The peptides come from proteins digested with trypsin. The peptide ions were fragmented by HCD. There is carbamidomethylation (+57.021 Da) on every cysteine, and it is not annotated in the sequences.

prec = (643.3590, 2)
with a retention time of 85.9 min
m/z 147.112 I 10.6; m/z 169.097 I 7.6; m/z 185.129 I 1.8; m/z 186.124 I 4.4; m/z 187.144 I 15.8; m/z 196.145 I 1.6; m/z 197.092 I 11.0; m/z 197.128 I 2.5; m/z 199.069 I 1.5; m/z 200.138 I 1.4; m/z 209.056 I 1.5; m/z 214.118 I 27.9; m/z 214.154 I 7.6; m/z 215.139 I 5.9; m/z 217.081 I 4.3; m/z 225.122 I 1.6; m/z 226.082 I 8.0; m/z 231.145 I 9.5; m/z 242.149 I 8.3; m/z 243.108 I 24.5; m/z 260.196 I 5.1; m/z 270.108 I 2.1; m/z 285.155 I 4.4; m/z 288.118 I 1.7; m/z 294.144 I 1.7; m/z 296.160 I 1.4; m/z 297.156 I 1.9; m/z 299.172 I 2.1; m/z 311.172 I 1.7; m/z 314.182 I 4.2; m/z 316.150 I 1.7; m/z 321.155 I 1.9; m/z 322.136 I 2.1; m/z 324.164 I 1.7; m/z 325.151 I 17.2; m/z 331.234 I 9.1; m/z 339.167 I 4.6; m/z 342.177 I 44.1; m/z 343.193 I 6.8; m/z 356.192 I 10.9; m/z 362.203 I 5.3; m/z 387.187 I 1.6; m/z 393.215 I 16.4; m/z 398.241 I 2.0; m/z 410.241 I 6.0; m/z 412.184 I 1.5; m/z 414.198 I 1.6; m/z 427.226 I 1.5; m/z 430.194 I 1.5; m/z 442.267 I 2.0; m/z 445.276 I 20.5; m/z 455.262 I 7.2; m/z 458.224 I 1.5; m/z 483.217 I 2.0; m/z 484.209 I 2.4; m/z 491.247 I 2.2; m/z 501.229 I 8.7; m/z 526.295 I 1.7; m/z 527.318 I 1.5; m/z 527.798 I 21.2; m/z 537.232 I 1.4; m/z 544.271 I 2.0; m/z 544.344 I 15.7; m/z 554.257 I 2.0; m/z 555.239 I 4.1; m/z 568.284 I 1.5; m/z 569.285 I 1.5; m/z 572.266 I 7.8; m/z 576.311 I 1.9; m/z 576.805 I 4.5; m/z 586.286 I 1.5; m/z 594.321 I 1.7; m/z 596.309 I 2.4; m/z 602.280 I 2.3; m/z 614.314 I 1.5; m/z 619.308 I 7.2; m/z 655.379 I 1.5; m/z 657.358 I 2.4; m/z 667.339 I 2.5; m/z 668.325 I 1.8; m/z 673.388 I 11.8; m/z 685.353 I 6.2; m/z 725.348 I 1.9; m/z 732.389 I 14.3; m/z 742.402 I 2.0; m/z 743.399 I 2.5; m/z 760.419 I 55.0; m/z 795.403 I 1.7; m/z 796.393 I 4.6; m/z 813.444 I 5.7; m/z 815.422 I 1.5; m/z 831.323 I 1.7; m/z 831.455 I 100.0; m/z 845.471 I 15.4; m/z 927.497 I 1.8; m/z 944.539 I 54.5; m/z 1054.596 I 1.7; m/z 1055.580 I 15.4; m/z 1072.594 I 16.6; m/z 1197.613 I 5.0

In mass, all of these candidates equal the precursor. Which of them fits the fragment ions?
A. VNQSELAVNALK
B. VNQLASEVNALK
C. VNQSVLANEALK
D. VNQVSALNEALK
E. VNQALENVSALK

Candidate B. Ion matches (b and y): 9 for A, 14 for B, 7 for C, 8 for D and 9 for E.

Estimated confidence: near certain
What each peak is:
831.455	y8
760.419	y7
944.539	y9
342.177	b3
214.118	b2
243.108	int NQ
527.798	y10-H2O++
445.276	y4
325.151	b3-NH3
1072.594	y10
544.344	y5
1055.580	y10-NH3
673.388	y6
197.092	b2-NH3
356.192	int NQL
147.112	y1
331.234	y3
242.149	int QL
214.154	int QL-CO
455.262	b4
813.444	y8-H2O
260.196	y2
285.155	int VNA
186.124	a2
217.081	int SE
314.182	a3
743.399	y7-NH3
596.309	b6-NH3
299.172	int NAL
270.108	int ASE-H2O
742.402	y7-H2O
398.241	int VNAL
725.348	b7-NH3
185.129	int LA
324.164	b3-H2O
1054.596	y10-H2O
288.118	int ASE
316.150	int SEV
526.295	b5
387.187	int ASEV
414.198	int EVNA
655.379	y6-H2O
527.318	y5-NH3
430.194	int SEVN
199.069	int SE-H2O
427.226	int NQLA
Further peaks fit a co-eluting peptide: TLQVILQESQK, charge 2, m/z 643.87; its peaks: b2 215.139, y3 362.203, b4 442.267, y4 491.247, y5 619.308, y6 732.389, y7 845.471